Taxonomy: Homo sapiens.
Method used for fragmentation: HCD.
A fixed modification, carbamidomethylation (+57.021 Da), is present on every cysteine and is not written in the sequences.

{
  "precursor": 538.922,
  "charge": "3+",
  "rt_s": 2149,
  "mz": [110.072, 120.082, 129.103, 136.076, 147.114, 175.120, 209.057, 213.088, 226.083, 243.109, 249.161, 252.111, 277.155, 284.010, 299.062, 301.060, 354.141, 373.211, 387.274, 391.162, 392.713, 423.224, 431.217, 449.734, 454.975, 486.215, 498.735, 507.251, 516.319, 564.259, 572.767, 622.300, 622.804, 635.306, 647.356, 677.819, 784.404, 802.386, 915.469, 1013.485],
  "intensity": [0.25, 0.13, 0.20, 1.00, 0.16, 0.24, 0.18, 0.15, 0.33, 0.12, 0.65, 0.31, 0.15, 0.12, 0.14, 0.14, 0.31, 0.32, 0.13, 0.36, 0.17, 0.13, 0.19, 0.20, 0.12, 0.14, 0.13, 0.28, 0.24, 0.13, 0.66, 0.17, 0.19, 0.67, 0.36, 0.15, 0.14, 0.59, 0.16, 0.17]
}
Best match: ENQVMDNHMELVR
ID confidence: confident, 99%
Close rivals: -
Chemical formula: C65H107N21O23S2
Share of listed intensity explained: 41%
Source protein: Glutathione S-transferase Mu 5 (GSTM5, P46439)
Location: 101-113
Peak identities: {"110.072": "imm H", "175.120": "y1", "226.083": "b2-H2O", "354.141": "b3-H2O", "387.274": "y3", "392.713": "y6^2", "449.734": "y7^2", "498.735": "y8-NH3^2", "507.251": "y8^2", "516.319": "y4", "564.259": "y9-NH3^2", "572.767": "y9^2", "622.300": "y10^2", "622.804": "y10^2 iso1", "647.356": "y5", "677.819": "y11-NH3^2", "784.404": "y6", "1013.485": "y8"}